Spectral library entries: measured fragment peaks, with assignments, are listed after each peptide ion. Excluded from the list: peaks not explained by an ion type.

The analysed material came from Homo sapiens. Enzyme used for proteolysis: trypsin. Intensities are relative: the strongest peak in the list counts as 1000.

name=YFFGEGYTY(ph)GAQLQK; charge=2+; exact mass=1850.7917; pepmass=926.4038
- picco 334.142: 48 (internal FGE)
- picco 458.212: 32 (b3)
- picco 515.228: 56 (b4)
- picco 516.320: 30 (y4)
- picco 616.279: 22 (a5)
- picco 626.258: 36 (b5-18)
- picco 644.268: 93 (b5)
- picco 644.375: 33 (y6)
- picco 697.804: 43 (y12^2+)
- picco 762.833: 16 (y13-17^2+)
- picco 844.873: 25 (y14^2+)
- picco 845.381: 38 (y14^2+ M+1)
- picco 887.411: 40 (y7)
- picco 937.412: 25 (a8)
- picco 965.408: 25 (b8)
- picco 988.456: 55 (y8)
- picco 1151.507: 30 (y9)
- picco 1208.543: 55 (y10)
- picco 1336.512: 37 (b11)
- picco 1337.579: 28 (y11)
- picco 1394.591: 52 (y12)
- picco 1541.669: 368 (y13)
- picco 1851.797: 1000 (prec)
$$$$
Reliability: secure, 99%

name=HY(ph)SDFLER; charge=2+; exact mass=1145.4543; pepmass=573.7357
- picco 287.132: 170 (y2-17)
- picco 381.093: 708 (b2)
- picco 422.163: 140 (b6^2+)
- picco 564.315: 249 (y4)
- picco 564.731: 366 (prec-18^2+)
- picco 583.159: 704 (b4)
- picco 679.335: 223 (y5)
- picco 730.229: 233 (b5)
- picco 766.375: 1000 (y6)
- picco 843.301: 127 (b6)
- picco 972.338: 171 (b7)
- picco 1009.405: 765 (y7)
$$$$
Reliability: secure, 99%

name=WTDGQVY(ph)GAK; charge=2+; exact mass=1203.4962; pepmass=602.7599
- picco 518.209: 404 (y4)
- picco 571.213: 618 (b5-17)
- picco 588.249: 204 (b5)
- picco 594.247: 664 (prec-17^2+)
- picco 617.267: 264 (y5)
- picco 802.351: 638 (y7)
- picco 917.376: 1000 (y8)
- picco 1018.424: 398 (y9)
$$$$
Reliability: secure, 99%